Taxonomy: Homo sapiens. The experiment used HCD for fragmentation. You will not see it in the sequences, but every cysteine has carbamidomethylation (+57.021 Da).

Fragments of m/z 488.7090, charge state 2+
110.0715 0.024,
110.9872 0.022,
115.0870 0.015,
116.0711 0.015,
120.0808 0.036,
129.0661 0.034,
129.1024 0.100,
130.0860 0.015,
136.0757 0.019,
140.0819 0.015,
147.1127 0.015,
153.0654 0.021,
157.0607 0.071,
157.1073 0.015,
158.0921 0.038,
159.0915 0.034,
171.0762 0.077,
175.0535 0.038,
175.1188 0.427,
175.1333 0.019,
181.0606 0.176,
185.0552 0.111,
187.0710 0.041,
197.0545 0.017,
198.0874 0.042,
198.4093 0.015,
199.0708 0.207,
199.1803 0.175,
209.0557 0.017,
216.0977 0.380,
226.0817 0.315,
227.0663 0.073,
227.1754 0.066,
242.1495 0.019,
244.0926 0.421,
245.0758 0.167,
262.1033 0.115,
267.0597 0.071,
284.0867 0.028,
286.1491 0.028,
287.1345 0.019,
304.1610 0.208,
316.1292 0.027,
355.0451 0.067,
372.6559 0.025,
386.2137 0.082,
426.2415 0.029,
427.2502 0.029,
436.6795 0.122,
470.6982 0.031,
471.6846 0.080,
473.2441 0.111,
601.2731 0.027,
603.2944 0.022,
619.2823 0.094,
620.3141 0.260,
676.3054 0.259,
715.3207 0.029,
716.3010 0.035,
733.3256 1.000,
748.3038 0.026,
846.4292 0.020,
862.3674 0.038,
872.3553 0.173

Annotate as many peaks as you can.
y1 +R (175.1188); y2 +E (304.1610); y4 +EW (619.2823); y5 +G (676.3054); y6 +G (733.3256); y7 +E (862.3674); b2 +NE (244.0926); y1-H2O (157.1073); y1-NH3 (158.0921); y2-H2O (286.1491); y2-NH3 (287.1345); y4-H2O (601.2731); y6-H2O (715.3207); y6-NH3 (716.3010); b2-H2O (226.0817); b2-NH3 (227.0663); b3-NH3 (284.0867); a2 (216.0977); int EG (187.0710); int EW (316.1292); immonium W (159.0915)

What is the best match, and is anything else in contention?
NEGGEWER
Confidence in the match: 99%
Alternatives: none in contention

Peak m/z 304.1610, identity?
Ion: y2. m/z: 304.1610. Corresponds to the last 2 residues (ER), charge 1+.